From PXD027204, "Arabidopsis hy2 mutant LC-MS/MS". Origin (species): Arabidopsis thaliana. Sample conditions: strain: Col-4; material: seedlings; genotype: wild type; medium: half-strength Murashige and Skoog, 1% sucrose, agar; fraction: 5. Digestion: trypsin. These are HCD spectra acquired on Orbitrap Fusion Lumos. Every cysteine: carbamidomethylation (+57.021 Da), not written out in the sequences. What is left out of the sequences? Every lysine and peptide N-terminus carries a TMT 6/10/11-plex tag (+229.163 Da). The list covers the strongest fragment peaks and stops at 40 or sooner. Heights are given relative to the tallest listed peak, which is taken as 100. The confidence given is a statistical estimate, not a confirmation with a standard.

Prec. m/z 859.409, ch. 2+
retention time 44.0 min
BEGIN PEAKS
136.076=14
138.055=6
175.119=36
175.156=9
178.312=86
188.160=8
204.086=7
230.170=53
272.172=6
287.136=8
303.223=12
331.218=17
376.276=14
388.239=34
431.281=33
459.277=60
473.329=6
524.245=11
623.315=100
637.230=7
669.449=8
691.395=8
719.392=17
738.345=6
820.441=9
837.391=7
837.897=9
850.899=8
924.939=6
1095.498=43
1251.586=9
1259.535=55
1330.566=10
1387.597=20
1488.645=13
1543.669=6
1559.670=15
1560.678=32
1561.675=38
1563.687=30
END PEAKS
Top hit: TGAPYTCDVGYER, almost certain
Modified residues: only the fixed ones
Calculated monoisotopic mass: 1716.7980 Da
Intensity explained: 65%
Bonds covered: 10 of 12
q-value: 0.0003
Neutral mass: 1716.803 Da
Annotated peaks:
BEGIN PEAKS
136.076=14 (imm Y)
138.055=6 (?)
175.119=36 (y1)
175.156=9 (?)
178.312=86 (?)
188.160=8 (?)
204.086=7 (?)
230.170=53 (tag ion)
272.172=6 (?)
287.136=8 (y2-NH3)
303.223=12 (a1)
331.218=17 (b1)
376.276=14 (?)
388.239=34 (b2)
431.281=33 (a3)
459.277=60 (b3)
473.329=6 (?)
524.245=11 (y4)
623.315=100 (y5)
637.230=7 (int. PYTCD)
669.449=8 (?)
691.395=8 (a5)
719.392=17 (b5)
738.345=6 (y6)
820.441=9 (b6)
837.391=7 (?)
837.897=9 (?)
850.899=8 (precursor-NH3 2+)
924.939=6 (?)
1095.498=43 (b8)
1251.586=9 (b10)
1259.535=55 (y10)
1330.566=10 (y11)
1387.597=20 (y12)
1488.645=13 (?)
1543.669=6 (?)
1559.670=15 (?)
1560.678=32 (?)
1561.675=38 (?)
1563.687=30 (?)
END PEAKS